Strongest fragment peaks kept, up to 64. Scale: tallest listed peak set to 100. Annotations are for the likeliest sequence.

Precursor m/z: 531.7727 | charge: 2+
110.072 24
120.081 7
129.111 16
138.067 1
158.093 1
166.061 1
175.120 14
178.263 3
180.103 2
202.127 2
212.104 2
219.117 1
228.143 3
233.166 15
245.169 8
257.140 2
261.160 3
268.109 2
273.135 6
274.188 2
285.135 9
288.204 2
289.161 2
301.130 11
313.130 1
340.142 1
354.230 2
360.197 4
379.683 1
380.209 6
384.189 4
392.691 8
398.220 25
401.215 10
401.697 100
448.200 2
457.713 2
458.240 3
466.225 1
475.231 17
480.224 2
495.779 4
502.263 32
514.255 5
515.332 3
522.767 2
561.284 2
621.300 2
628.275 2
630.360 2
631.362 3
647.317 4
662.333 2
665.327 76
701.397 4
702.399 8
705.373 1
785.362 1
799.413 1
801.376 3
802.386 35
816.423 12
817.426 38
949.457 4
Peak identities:
* 175.12 = y1
* 401.22 = y3
* 502.26 = y4
* 665.33 = y5
* 802.39 = y6
* 401.70 = y6++
* 949.46 = y7
* 475.23 = y7++
* 261.16 = b2
* 398.22 = b3
* 561.28 = b4
* 662.33 = b5
* 158.09 = y1-NH3
* 384.19 = y3-NH3
* 647.32 = y5-H2O
* 785.36 = y6-NH3
* 392.69 = y6-H2O++
* 466.23 = y7-H2O++
* 380.21 = b3-H2O
* 233.17 = a2
* 522.77 = prec-H2O++
* 257.14 = int FH-CO
* 273.14 = int HY-CO
* 285.14 = int FH
* 301.13 = int HY
* 448.20 = int FHY
* 110.07 = imm(H)
* 120.08 = imm(F)
Potential peptides:
1. LFHYTPER - 99%
Calculated monoisotopic mass: 1061.5294 Da
Mass error: +1.3 ppm
Share of listed intensity explained: 74%
Bond coverage: 6 of 7
Neutral mass: 1061.531 Da

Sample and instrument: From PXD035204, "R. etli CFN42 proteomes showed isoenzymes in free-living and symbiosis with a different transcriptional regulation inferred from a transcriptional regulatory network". Sample species: Rhizobium etli CFN 42. Comparative proteomics of Rhizobium etli CFN42 grown free-living for 6 h in ammonium-succinate minimal medium versus bacteroids isolated from Phaseolus vulgaris nodules at 18 days post-inoculation. Protein profiles were used to identify condition-specific isoenzymes and to infer transcriptional regulatory networks for each state. Recorded for this sample: strain: CFN42; material: free-living cells; setting: free-living culture; time: 6 h growth; medium: minimal medium with ammonium chloride and succinate. Cleaved with trypsin. The instrument was LTQ, and the fragmentation method was HCD.